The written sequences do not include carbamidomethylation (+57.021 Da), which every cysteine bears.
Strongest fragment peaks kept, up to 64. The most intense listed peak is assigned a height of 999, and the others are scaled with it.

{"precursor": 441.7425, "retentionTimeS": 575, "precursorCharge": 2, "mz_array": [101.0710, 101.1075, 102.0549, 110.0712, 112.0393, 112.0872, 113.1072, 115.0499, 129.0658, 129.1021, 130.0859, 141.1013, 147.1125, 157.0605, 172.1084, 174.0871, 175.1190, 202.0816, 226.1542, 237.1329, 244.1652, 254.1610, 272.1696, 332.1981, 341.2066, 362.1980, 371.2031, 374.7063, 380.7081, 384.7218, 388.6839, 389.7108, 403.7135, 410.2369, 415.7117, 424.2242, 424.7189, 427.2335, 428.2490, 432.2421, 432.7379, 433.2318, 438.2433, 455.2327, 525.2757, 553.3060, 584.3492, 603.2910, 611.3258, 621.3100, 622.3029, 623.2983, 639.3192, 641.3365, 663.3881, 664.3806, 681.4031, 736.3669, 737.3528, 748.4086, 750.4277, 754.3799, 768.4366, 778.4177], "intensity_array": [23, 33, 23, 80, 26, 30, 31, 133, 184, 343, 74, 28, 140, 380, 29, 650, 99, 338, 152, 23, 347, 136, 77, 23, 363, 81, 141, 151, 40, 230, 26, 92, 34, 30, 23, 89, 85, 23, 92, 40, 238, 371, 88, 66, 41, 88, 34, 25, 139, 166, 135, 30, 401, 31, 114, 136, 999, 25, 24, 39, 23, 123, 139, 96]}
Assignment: NSPRPSPK
Confidence: 99%
Mods: none
Chemical formula: C37H63N13O12
Calculated monoisotopic mass: 881.4719 Da
Precursor mass error: -1.7 ppm
Source protein: SLAIN motif-containing protein 2 (SLAIN2, Q9P270)
Neutral mass: 881.470 Da
Peak labels: 101.1075 (imm. K) | 112.0872 (imm. R-NH3) | 129.1021 (y(1)-H2O) | 130.0859 (y(1)-NH3) | 147.1125 (y(1)) | 174.0871 (a(2)) | 202.0816 (b(2)) | 226.1542 (y(2)-H2O) | 244.1652 (y(2)) | 254.1610 (PR internal) | 332.1981 (y(6)-H2O 2+) | 341.2066 (y(6) 2+) | 384.7218 (y(7) 2+) | 410.2369 (y(4)-H2O) | 428.2490 (y(4)) | 432.7379 (p-H2O 2+) | 433.2318 (p-NH3 2+) | 438.2433 (SPRP internal) | 455.2327 (b(4)) | 584.3492 (y(5)) | 611.3258 (a(6)) | 621.3100 (b(6)-H2O) | 639.3192 (b(6)) | 663.3881 (y(6)-H2O) | 664.3806 (y(6)-NH3) | 681.4031 (y(6)) | 736.3669 (b(7)) | 750.4277 (y(7)-H2O) | 768.4366 (y(7))

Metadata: Sample: Homo sapiens. Sample details: run type: fraction series; strain: MHCC97H; material: cells; health: hepatocellular carcinoma; method: Q Exactive, data-dependent LC-MS/MS. Peptides were fragmented with HCD.